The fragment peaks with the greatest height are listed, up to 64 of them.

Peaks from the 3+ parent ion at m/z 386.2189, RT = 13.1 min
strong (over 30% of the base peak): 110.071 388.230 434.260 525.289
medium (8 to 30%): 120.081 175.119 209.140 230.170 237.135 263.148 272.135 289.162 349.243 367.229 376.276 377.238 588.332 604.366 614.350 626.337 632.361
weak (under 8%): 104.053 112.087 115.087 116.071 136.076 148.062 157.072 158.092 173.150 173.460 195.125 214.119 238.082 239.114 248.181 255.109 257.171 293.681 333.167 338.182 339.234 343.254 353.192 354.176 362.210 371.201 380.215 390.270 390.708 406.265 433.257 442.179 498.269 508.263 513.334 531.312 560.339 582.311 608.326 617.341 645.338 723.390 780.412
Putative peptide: [TMT6plex]-FGPTHVNR [0.99]
Mods: a TMT 6/10/11-plex tag on the N-terminus
Calculated monoisotopic mass: 1155.6352 Da
Precursor mass error: -0.3 ppm
Explained intensity: 83%
Backbone bonds with an ion: 7 of 7
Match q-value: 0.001
Protein match: Radial spoke head protein 9 homolog (RSPH9, Q9H1X1)
Protein positions: 164-171
Peptide ends: one end was not made by the enzyme
Residues whose order the peaks leave open: none
Matched peaks: 110.071 is imm(H), 112.087 is imm(R-NH3), 120.081 is imm(F), 158.092 is y1-NH3, 175.119 is y1, 209.140 is int HV-CO, 214.119 is int VN, 230.170 is tag ion, 237.135 is int HV, 239.114 is int TH, 263.148 is y4²⁺, 272.135 is y2-NH3, 289.162 is y2, 338.182 is int THV, 349.243 is a1, 353.192 is y6-H2O²⁺, 371.201 is y3-NH3, 377.238 is b1, 380.215 is parent-H2O³⁺, 388.230 is y3, 390.708 is y7²⁺, 406.265 is a2, 434.260 is b2, 508.263 is y4-NH3, 525.289 is y4, 531.312 is b3, 604.366 is a4, 608.326 is y5-H2O, 614.350 is b4-H2O, 626.337 is y5, 632.361 is b4, 723.390 is y6, 780.412 is y7

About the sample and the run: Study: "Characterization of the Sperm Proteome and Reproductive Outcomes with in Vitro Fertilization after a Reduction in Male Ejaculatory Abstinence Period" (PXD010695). The biological material was derived from Homo sapiens. The sample: material: sperm from semen; clinical group: normal. The protease used was trypsin. The measurements used Orbitrap Fusion as the mass spectrometer and HCD for fragmentation.